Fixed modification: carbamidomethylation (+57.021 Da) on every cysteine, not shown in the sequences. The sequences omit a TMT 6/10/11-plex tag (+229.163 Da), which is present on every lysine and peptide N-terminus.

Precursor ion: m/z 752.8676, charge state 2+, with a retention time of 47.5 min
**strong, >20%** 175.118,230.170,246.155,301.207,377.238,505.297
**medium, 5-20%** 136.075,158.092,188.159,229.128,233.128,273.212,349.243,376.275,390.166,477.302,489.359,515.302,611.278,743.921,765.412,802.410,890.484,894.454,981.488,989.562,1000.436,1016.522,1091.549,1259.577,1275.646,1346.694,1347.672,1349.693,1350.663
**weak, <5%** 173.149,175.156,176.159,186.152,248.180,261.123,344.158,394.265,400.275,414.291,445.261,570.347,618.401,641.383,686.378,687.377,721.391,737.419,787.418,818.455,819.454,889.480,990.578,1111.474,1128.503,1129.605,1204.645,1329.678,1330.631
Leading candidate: FQPYESYDAR
Match confidence: 99%
Molecular formula: C66[13C]4H98N15[15N]O21; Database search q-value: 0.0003; Source protein: A-kinase anchor protein 8 (Akap8, Q9DBR0); Protein positions: 128-137; Organism: Mus musculus; Precursor neutral mass: 1503.721 Da
Annotation:
246.155: y2
230.170: intact tag
505.297: b2
377.238: b1
175.118: y1
1000.436: y8
349.243: a1
1259.577: b8
477.302: a2
611.278: y5
894.454: b5
136.075: imm Y
158.092: y1-NH3
229.128: y2-NH3
765.412: b4
981.488: b6
390.166: internal-PYE
233.128: internal-PY-CO
261.123: internal-PY
1128.503: y9
1111.474: y9-NH3
344.158: y3-NH3
737.419: a4

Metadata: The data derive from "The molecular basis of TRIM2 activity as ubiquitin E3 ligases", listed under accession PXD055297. The study's record names Homo sapiens and Mus musculus. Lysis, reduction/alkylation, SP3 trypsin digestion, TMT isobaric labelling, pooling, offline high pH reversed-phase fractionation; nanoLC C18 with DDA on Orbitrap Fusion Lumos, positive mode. Recorded for this sample: method: TMT isobaric labelling, high pH reversed-phase fractionation, nanoLC-MS/MS DDA; fraction: fraction 10. Proteins were subjected to digestion with trypsin. The technique used to fragment the peptides was HCD.